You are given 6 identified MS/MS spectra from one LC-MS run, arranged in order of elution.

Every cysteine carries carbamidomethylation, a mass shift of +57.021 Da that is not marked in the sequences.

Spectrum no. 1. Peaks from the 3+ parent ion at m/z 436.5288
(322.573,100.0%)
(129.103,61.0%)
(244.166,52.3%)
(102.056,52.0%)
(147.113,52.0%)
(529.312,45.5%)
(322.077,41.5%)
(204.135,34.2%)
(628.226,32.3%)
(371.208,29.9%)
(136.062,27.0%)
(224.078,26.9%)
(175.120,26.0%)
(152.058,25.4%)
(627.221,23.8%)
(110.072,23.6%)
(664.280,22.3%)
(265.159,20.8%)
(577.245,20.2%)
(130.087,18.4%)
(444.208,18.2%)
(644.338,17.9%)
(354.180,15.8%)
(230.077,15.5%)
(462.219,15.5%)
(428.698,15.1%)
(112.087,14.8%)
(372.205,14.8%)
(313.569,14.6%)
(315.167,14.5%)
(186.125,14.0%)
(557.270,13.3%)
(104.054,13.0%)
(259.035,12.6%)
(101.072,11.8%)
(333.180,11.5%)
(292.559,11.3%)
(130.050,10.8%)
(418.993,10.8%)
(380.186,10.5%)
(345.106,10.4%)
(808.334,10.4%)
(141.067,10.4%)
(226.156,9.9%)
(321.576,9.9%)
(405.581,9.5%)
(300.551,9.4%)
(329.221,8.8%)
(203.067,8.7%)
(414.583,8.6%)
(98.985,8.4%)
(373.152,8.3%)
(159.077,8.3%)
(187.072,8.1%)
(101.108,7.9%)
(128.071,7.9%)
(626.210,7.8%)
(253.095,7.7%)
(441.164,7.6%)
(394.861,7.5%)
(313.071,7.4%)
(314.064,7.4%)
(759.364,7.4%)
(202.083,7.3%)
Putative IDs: {"KGNAEGSSDEEGK": 0.99}
Protein's organism: Homo sapiens
Stretches of unproven order: K1-G2, N3-A4
Explained peaks:
(322.573,100.0%) [unassigned]
(129.103,61.0%) [y(1)-H2O]
(244.166,52.3%) [unassigned]
(102.056,52.0%) [imm(E)]
(147.113,52.0%) [y(1)]
(529.312,45.5%) [unassigned]
(322.077,41.5%) [unassigned]
(204.135,34.2%) [y(2)]
(628.226,32.3%) [unassigned]
(371.208,29.9%) [b(4)]
(136.062,27.0%) [unassigned]
(224.078,26.9%) [unassigned]
(175.120,26.0%) [unassigned]
(152.058,25.4%) [unassigned]
(627.221,23.8%) [unassigned]
(110.072,23.6%) [unassigned]
(664.280,22.3%) [y(6)]
(265.159,20.8%) [unassigned]
(577.245,20.2%) [y(5)]
(130.087,18.4%) [y(1)-NH3]
(444.208,18.2%) [y(4)-H2O]
(644.338,17.9%) [unassigned]
(354.180,15.8%) [b(4)-NH3]
(230.077,15.5%) [unassigned]
(462.219,15.5%) [y(4)]
(428.698,15.1%) [unassigned]
(112.087,14.8%) [unassigned]
(372.205,14.8%) [unassigned]
(313.569,14.6%) [unassigned]
(315.167,14.5%) [y(3)-H2O]
(186.125,14.0%) [b(2)]
(557.270,13.3%) [b(6)]
(104.054,13.0%) [unassigned]
(259.035,12.6%) [unassigned]
(101.072,11.8%) [unassigned]
(333.180,11.5%) [y(3)]
(292.559,11.3%) [unassigned]
(130.050,10.8%) [unassigned]
(418.993,10.8%) [unassigned]
(380.186,10.5%) [unassigned]
(345.106,10.4%) [unassigned]
(808.334,10.4%) [y(8)]
(141.067,10.4%) [unassigned]
(226.156,9.9%) [unassigned]
(321.576,9.9%) [unassigned]
(405.581,9.5%) [unassigned]
(300.551,9.4%) [unassigned]
(329.221,8.8%) [unassigned]
(203.067,8.7%) [unassigned]
(414.583,8.6%) [unassigned]
(98.985,8.4%) [unassigned]
(373.152,8.3%) [unassigned]
(159.077,8.3%) [unassigned]
(187.072,8.1%) [unassigned]
(101.108,7.9%) [a(1)]
(128.071,7.9%) [unassigned]
(626.210,7.8%) [unassigned]
(253.095,7.7%) [unassigned]
(441.164,7.6%) [unassigned]
(394.861,7.5%) [unassigned]
(313.071,7.4%) [unassigned]
(314.064,7.4%) [unassigned]
(759.364,7.4%) [unassigned]
(202.083,7.3%) [unassigned]
Probably mixed in: NDDPERK, charge 2, m/z 437.21; its peaks: 230.077 = b(2), 345.106 = b(3), 529.312 = y(4), 644.338 = y(5), 759.364 = y(6)

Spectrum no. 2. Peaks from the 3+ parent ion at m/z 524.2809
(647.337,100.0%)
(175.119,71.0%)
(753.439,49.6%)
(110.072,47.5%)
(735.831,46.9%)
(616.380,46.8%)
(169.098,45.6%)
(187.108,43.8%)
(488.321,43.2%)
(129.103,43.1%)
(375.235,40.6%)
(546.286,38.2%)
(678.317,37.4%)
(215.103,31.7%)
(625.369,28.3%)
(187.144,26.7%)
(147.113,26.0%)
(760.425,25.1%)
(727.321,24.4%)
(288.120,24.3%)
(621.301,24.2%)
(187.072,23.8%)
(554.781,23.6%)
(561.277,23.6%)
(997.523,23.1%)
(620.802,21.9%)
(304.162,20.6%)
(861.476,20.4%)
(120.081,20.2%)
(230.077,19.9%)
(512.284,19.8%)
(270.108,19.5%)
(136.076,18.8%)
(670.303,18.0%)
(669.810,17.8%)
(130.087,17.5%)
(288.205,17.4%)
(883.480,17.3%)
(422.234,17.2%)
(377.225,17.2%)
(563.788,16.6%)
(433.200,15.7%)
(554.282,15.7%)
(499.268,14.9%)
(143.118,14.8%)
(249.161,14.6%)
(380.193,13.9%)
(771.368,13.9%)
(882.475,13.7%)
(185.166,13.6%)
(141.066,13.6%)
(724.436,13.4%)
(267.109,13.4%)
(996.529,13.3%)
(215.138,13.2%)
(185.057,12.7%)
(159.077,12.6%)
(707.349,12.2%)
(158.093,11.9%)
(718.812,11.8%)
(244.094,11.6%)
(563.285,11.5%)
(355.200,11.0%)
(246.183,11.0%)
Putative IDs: {"KM[+15.9949]EGVTNAVLHEVK": 0.90}
Protein's organism: Homo sapiens
Stretches of unproven order: K1-V5, T6-A8, H11-E12
Explained peaks:
(647.337,100.0%) [unassigned]
(175.119,71.0%) [unassigned]
(753.439,49.6%) [unassigned]
(110.072,47.5%) [imm(H)]
(735.831,46.9%) [unassigned]
(616.380,46.8%) [unassigned]
(169.098,45.6%) [unassigned]
(187.108,43.8%) [unassigned]
(488.321,43.2%) [unassigned]
(129.103,43.1%) [y(1)-H2O]
(375.235,40.6%) [unassigned]
(546.286,38.2%) [unassigned]
(678.317,37.4%) [unassigned]
(215.103,31.7%) [unassigned]
(625.369,28.3%) [y(5)]
(187.144,26.7%) [unassigned]
(147.113,26.0%) [y(1)]
(760.425,25.1%) [unassigned]
(727.321,24.4%) [unassigned]
(288.120,24.3%) [unassigned]
(621.301,24.2%) [unassigned]
(187.072,23.8%) [unassigned]
(554.781,23.6%) [unassigned]
(561.277,23.6%) [b(5)]
(997.523,23.1%) [unassigned]
(620.802,21.9%) [unassigned]
(304.162,20.6%) [unassigned]
(861.476,20.4%) [unassigned]
(120.081,20.2%) [unassigned]
(230.077,19.9%) [unassigned]
(512.284,19.8%) [y(4)]
(270.108,19.5%) [unassigned]
(136.076,18.8%) [unassigned]
(670.303,18.0%) [unassigned]
(669.810,17.8%) [unassigned]
(130.087,17.5%) [y(1)-NH3]
(288.205,17.4%) [unassigned]
(883.480,17.3%) [unassigned]
(422.234,17.2%) [unassigned]
(377.225,17.2%) [unassigned]
(563.788,16.6%) [unassigned]
(433.200,15.7%) [unassigned]
(554.282,15.7%) [unassigned]
(499.268,14.9%) [unassigned]
(143.118,14.8%) [unassigned]
(249.161,14.6%) [unassigned]
(380.193,13.9%) [unassigned]
(771.368,13.9%) [unassigned]
(882.475,13.7%) [b(9)-CH4SO]
(185.166,13.6%) [unassigned]
(141.066,13.6%) [unassigned]
(724.436,13.4%) [y(6)]
(267.109,13.4%) [unassigned]
(996.529,13.3%) [unassigned]
(215.138,13.2%) [unassigned]
(185.057,12.7%) [unassigned]
(159.077,12.6%) [unassigned]
(707.349,12.2%) [unassigned]
(158.093,11.9%) [unassigned]
(718.812,11.8%) [unassigned]
(244.094,11.6%) [unassigned]
(563.285,11.5%) [unassigned]
(355.200,11.0%) [unassigned]
(246.183,11.0%) [y(2)]
Probably mixed in: VDNDENEHQLSLR, charge 3, m/z 523.58; its peaks: 175.119 = y(1), 215.103 = b(2), 288.205 = y(2), 375.235 = y(3), 488.321 = y(4), 616.380 = y(5), 753.439 = y(6), 996.529 = y(8)

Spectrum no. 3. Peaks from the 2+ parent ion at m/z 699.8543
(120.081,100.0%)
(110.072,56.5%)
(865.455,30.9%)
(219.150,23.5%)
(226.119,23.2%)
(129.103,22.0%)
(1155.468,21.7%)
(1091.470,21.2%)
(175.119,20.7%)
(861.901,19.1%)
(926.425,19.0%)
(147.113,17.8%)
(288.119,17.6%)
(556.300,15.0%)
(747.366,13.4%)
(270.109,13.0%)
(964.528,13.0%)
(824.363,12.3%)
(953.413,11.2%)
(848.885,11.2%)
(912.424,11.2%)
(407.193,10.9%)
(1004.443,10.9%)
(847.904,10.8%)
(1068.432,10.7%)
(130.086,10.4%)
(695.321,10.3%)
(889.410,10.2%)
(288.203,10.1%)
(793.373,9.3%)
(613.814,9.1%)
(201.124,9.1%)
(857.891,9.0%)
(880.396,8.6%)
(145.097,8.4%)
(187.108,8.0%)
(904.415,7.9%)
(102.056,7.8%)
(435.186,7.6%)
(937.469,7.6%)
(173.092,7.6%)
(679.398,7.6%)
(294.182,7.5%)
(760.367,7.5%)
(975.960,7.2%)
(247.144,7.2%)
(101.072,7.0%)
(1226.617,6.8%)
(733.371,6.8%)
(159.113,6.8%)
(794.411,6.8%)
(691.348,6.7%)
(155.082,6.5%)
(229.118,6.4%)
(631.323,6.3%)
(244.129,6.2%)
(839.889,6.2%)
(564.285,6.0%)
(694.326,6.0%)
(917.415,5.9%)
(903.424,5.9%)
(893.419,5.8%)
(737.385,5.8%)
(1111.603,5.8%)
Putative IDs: {"ATDFVADRAGTFK": 0.99}
Protein's organism: Homo sapiens
Stretches of unproven order: A1-T2, R8-T11
Explained peaks:
(120.081,100.0%) [imm(F)]
(110.072,56.5%) [unassigned]
(865.455,30.9%) [y(8)]
(219.150,23.5%) [unassigned]
(226.119,23.2%) [unassigned]
(129.103,22.0%) [y(1)-H2O]
(1155.468,21.7%) [unassigned]
(1091.470,21.2%) [unassigned]
(175.119,20.7%) [unassigned]
(861.901,19.1%) [unassigned]
(926.425,19.0%) [unassigned]
(147.113,17.8%) [y(1)]
(288.119,17.6%) [b(3)]
(556.300,15.0%) [y(10) 2+]
(747.366,13.4%) [unassigned]
(270.109,13.0%) [b(3)-H2O]
(964.528,13.0%) [y(9)]
(824.363,12.3%) [unassigned]
(953.413,11.2%) [unassigned]
(848.885,11.2%) [unassigned]
(912.424,11.2%) [unassigned]
(407.193,10.9%) [a(4)]
(1004.443,10.9%) [unassigned]
(847.904,10.8%) [unassigned]
(1068.432,10.7%) [unassigned]
(130.086,10.4%) [y(1)-NH3]
(695.321,10.3%) [unassigned]
(889.410,10.2%) [unassigned]
(288.203,10.1%) [unassigned]
(793.373,9.3%) [unassigned]
(613.814,9.1%) [y(11) 2+]
(201.124,9.1%) [unassigned]
(857.891,9.0%) [unassigned]
(880.396,8.6%) [unassigned]
(145.097,8.4%) [a(2)]
(187.108,8.0%) [unassigned]
(904.415,7.9%) [unassigned]
(102.056,7.8%) [unassigned]
(435.186,7.6%) [b(4)]
(937.469,7.6%) [unassigned]
(173.092,7.6%) [b(2)]
(679.398,7.6%) [y(6)]
(294.182,7.5%) [y(2)]
(760.367,7.5%) [unassigned]
(975.960,7.2%) [unassigned]
(247.144,7.2%) [unassigned]
(101.072,7.0%) [unassigned]
(1226.617,6.8%) [y(11)]
(733.371,6.8%) [unassigned]
(159.113,6.8%) [unassigned]
(794.411,6.8%) [y(7)]
(691.348,6.7%) [p-NH3 2+]
(155.082,6.5%) [b(2)-H2O]
(229.118,6.4%) [unassigned]
(631.323,6.3%) [unassigned]
(244.129,6.2%) [unassigned]
(839.889,6.2%) [unassigned]
(564.285,6.0%) [unassigned]
(694.326,6.0%) [unassigned]
(917.415,5.9%) [unassigned]
(903.424,5.9%) [unassigned]
(893.419,5.8%) [unassigned]
(737.385,5.8%) [unassigned]
(1111.603,5.8%) [y(10)]
Probably mixed in: GSVSDEEMM[+15.9949]ELR, charge 2, m/z 699.80; its peaks: 175.119 = y(1), 244.129 = b(3), 288.203 = y(2), 564.285 = y(4), 695.321 = y(5), 824.363 = y(6), 953.413 = y(7), 1068.432 = y(8), 1155.468 = y(9)

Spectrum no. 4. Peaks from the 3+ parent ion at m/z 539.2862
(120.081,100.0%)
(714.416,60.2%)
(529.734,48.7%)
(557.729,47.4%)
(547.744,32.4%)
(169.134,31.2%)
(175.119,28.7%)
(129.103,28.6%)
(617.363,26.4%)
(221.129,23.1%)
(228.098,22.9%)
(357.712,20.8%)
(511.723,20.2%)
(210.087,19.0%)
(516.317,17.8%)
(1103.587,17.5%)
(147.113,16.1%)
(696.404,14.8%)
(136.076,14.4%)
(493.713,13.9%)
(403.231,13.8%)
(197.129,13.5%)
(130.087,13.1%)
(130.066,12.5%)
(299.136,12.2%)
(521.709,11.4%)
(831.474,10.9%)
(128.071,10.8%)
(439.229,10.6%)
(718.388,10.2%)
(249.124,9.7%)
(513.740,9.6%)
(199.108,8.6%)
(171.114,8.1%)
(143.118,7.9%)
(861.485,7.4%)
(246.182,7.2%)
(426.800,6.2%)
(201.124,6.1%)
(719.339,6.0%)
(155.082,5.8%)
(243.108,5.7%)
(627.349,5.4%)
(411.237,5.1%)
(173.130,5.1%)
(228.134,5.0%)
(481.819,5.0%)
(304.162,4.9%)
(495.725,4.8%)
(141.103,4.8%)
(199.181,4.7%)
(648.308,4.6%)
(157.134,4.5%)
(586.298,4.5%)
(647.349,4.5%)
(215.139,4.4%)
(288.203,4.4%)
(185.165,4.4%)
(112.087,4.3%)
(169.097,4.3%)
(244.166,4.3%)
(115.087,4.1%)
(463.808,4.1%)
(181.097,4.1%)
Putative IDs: {"GSTAPVGGGAFPTIVER": 0.99}
Protein's organism: Homo sapiens
Stretches of unproven order: G1-V6, G7-A10
Explained peaks:
(120.081,100.0%) [imm(F)]
(714.416,60.2%) [y(6)]
(529.734,48.7%) [unassigned]
(557.729,47.4%) [unassigned]
(547.744,32.4%) [unassigned]
(169.134,31.2%) [unassigned]
(175.119,28.7%) [y(1)]
(129.103,28.6%) [unassigned]
(617.363,26.4%) [y(5)]
(221.129,23.1%) [unassigned]
(228.098,22.9%) [b(3)-H2O]
(357.712,20.8%) [y(6) 2+]
(511.723,20.2%) [unassigned]
(210.087,19.0%) [unassigned]
(516.317,17.8%) [y(4)]
(1103.587,17.5%) [y(11)]
(147.113,16.1%) [unassigned]
(696.404,14.8%) [y(6)-H2O]
(136.076,14.4%) [unassigned]
(493.713,13.9%) [unassigned]
(403.231,13.8%) [y(3)]
(197.129,13.5%) [unassigned]
(130.087,13.1%) [unassigned]
(130.066,12.5%) [unassigned]
(299.136,12.2%) [b(4)-H2O]
(521.709,11.4%) [unassigned]
(831.474,10.9%) [unassigned]
(128.071,10.8%) [unassigned]
(439.229,10.6%) [int PVGGGA]
(718.388,10.2%) [unassigned]
(249.124,9.7%) [unassigned]
(513.740,9.6%) [unassigned]
(199.108,8.6%) [unassigned]
(171.114,8.1%) [unassigned]
(143.118,7.9%) [unassigned]
(861.485,7.4%) [y(7)]
(246.182,7.2%) [unassigned]
(426.800,6.2%) [unassigned]
(201.124,6.1%) [unassigned]
(719.339,6.0%) [unassigned]
(155.082,5.8%) [unassigned]
(243.108,5.7%) [int GGGA]
(627.349,5.4%) [unassigned]
(411.237,5.1%) [unassigned]
(173.130,5.1%) [unassigned]
(228.134,5.0%) [unassigned]
(481.819,5.0%) [unassigned]
(304.162,4.9%) [y(2)]
(495.725,4.8%) [unassigned]
(141.103,4.8%) [unassigned]
(199.181,4.7%) [unassigned]
(648.308,4.6%) [unassigned]
(157.134,4.5%) [unassigned]
(586.298,4.5%) [unassigned]
(647.349,4.5%) [unassigned]
(215.139,4.4%) [unassigned]
(288.203,4.4%) [unassigned]
(185.165,4.4%) [unassigned]
(112.087,4.3%) [imm(R-NH3)]
(169.097,4.3%) [unassigned]
(244.166,4.3%) [unassigned]
(115.087,4.1%) [unassigned]
(463.808,4.1%) [unassigned]
(181.097,4.1%) [unassigned]

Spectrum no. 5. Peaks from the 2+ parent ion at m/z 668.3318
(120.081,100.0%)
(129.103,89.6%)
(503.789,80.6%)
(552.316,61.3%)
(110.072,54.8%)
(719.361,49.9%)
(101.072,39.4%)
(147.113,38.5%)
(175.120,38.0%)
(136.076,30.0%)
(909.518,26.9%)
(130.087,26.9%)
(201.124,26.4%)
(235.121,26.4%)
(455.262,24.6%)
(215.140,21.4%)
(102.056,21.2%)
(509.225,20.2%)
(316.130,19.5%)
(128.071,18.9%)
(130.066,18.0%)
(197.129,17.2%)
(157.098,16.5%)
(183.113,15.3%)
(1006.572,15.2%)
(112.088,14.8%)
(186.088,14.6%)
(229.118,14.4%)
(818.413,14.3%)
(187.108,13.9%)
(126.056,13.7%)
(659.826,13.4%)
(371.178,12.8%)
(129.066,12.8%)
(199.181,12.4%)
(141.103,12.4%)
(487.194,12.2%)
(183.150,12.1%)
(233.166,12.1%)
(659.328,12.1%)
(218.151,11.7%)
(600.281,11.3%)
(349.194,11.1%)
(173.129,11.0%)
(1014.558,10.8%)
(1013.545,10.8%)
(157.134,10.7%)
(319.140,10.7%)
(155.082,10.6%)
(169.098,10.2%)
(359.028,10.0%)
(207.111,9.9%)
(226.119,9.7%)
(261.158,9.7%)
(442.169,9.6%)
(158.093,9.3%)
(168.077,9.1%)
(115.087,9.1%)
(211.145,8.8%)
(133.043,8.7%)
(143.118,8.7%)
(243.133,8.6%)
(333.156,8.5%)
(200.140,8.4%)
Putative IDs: {"QGFGNLPICMAK": 0.99}
Stretches of unproven order: Q1-G2, G4-L6, P7-I8
Explained peaks:
(120.081,100.0%) [imm(F)]
(129.103,89.6%) [y(1)-H2O]
(503.789,80.6%) [unassigned]
(552.316,61.3%) [unassigned]
(110.072,54.8%) [unassigned]
(719.361,49.9%) [y(6)]
(101.072,39.4%) [a(1)]
(147.113,38.5%) [y(1)]
(175.120,38.0%) [unassigned]
(136.076,30.0%) [unassigned]
(909.518,26.9%) [unassigned]
(130.087,26.9%) [y(1)-NH3]
(201.124,26.4%) [y(2)-NH3]
(235.121,26.4%) [unassigned]
(455.262,24.6%) [unassigned]
(215.140,21.4%) [unassigned]
(102.056,21.2%) [unassigned]
(509.225,20.2%) [y(4)]
(316.130,19.5%) [b(3)-NH3]
(128.071,18.9%) [unassigned]
(130.066,18.0%) [unassigned]
(197.129,17.2%) [unassigned]
(157.098,16.5%) [unassigned]
(183.113,15.3%) [unassigned]
(1006.572,15.2%) [unassigned]
(112.088,14.8%) [unassigned]
(186.088,14.6%) [b(2)]
(229.118,14.4%) [unassigned]
(818.413,14.3%) [unassigned]
(187.108,13.9%) [unassigned]
(126.056,13.7%) [unassigned]
(659.826,13.4%) [p-NH3 2+]
(371.178,12.8%) [int PIC]
(129.066,12.8%) [unassigned]
(199.181,12.4%) [unassigned]
(141.103,12.4%) [unassigned]
(487.194,12.2%) [b(5)-NH3]
(183.150,12.1%) [unassigned]
(233.166,12.1%) [unassigned]
(659.328,12.1%) [p-H2O 2+]
(218.151,11.7%) [y(2)]
(600.281,11.3%) [b(6)-NH3]
(349.194,11.1%) [y(3)]
(173.129,11.0%) [unassigned]
(1014.558,10.8%) [unassigned]
(1013.545,10.8%) [unassigned]
(157.134,10.7%) [unassigned]
(319.140,10.7%) [int FGN]
(155.082,10.6%) [unassigned]
(169.098,10.2%) [unassigned]
(359.028,10.0%) [unassigned]
(207.111,9.9%) [unassigned]
(226.119,9.7%) [unassigned]
(261.158,9.7%) [unassigned]
(442.169,9.6%) [unassigned]
(158.093,9.3%) [a(2)]
(168.077,9.1%) [b(2)-H2O]
(115.087,9.1%) [unassigned]
(211.145,8.8%) [unassigned]
(133.043,8.7%) [imm(C(cam))]
(143.118,8.7%) [unassigned]
(243.133,8.6%) [unassigned]
(333.156,8.5%) [b(3)]
(200.140,8.4%) [y(2)-H2O]

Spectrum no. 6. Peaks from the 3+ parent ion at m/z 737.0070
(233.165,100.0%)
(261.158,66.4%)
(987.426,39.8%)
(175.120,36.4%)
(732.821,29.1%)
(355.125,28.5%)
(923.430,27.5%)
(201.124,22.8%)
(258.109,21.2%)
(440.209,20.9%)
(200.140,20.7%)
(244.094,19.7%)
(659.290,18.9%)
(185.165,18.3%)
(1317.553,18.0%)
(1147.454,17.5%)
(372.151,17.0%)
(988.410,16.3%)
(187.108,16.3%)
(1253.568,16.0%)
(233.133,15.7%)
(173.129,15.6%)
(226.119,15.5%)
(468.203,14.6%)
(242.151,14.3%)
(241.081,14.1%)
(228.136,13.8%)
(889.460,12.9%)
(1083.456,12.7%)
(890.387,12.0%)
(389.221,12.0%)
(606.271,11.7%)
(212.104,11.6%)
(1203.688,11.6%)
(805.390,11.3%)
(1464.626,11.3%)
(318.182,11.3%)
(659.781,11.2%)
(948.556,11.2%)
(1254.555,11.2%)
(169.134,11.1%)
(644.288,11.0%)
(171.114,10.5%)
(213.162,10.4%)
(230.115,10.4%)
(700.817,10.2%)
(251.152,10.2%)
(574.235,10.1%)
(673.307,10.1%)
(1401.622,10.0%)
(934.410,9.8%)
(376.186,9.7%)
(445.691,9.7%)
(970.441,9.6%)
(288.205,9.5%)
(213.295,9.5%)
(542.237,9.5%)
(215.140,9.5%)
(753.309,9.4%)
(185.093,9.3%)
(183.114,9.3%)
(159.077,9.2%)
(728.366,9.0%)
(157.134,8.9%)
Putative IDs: {"FIQENIFGICPHM[+15.9949]TEDNK": 0.99}
Protein's organism: Homo sapiens
Stretches of unproven order: F1-I2, E4-I6, G8-I9, T14-E15, D16-K18
Explained peaks:
(233.165,100.0%) [a(2)]
(261.158,66.4%) [b(2)]
(987.426,39.8%) [y(8)]
(175.120,36.4%) [unassigned]
(732.821,29.1%) [y(12) 2+]
(355.125,28.5%) [unassigned]
(923.430,27.5%) [y(8)-CH4SO]
(201.124,22.8%) [unassigned]
(258.109,21.2%) [unassigned]
(440.209,20.9%) [unassigned]
(200.140,20.7%) [unassigned]
(244.094,19.7%) [unassigned]
(659.290,18.9%) [y(11) 2+]
(185.165,18.3%) [unassigned]
(1317.553,18.0%) [y(11)]
(1147.454,17.5%) [y(9)]
(372.151,17.0%) [int QEN]
(988.410,16.3%) [unassigned]
(187.108,16.3%) [unassigned]
(1253.568,16.0%) [y(11)-CH4SO]
(233.133,15.7%) [unassigned]
(173.129,15.6%) [unassigned]
(226.119,15.5%) [unassigned]
(468.203,14.6%) [unassigned]
(242.151,14.3%) [unassigned]
(241.081,14.1%) [unassigned]
(228.136,13.8%) [unassigned]
(889.460,12.9%) [unassigned]
(1083.456,12.7%) [y(9)-CH4SO]
(890.387,12.0%) [y(7)]
(389.221,12.0%) [b(3)]
(606.271,11.7%) [y(5)]
(212.104,11.6%) [unassigned]
(1203.688,11.6%) [unassigned]
(805.390,11.3%) [unassigned]
(1464.626,11.3%) [y(12)]
(318.182,11.3%) [int IFG]
(659.781,11.2%) [unassigned]
(948.556,11.2%) [unassigned]
(1254.555,11.2%) [unassigned]
(169.134,11.1%) [unassigned]
(644.288,11.0%) [unassigned]
(171.114,10.5%) [unassigned]
(213.162,10.4%) [unassigned]
(230.115,10.4%) [unassigned]
(700.817,10.2%) [y(12)-CH4SO 2+]
(251.152,10.2%) [unassigned]
(574.235,10.1%) [y(9) 2+]
(673.307,10.1%) [unassigned]
(1401.622,10.0%) [unassigned]
(934.410,9.8%) [unassigned]
(376.186,9.7%) [y(3)]
(445.691,9.7%) [y(7) 2+]
(970.441,9.6%) [unassigned]
(288.205,9.5%) [unassigned]
(213.295,9.5%) [unassigned]
(542.237,9.5%) [y(9)-CH4SO 2+]
(215.140,9.5%) [unassigned]
(753.309,9.4%) [y(6)]
(185.093,9.3%) [unassigned]
(183.114,9.3%) [unassigned]
(159.077,9.2%) [unassigned]
(728.366,9.0%) [b(6)-NH3]
(157.134,8.9%) [unassigned]

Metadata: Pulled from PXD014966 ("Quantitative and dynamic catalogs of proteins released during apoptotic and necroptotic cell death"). Organism(s): Homo sapiens. The study maps proteins released by human myeloid cells undergoing TNF-induced apoptosis or necroptosis using label-free proteomics in time-course experiments. These runs are total proteomes of cells treated with vehicle, a caspase inhibitor, or TNF plus a SMAC mimetic for 1 to 7 hours. Sample conditions: treatment: vehicle (DMSO); time: 7 h; method: label-free. Digestion protease: trypsin. The data were collected using HCD fragmentation.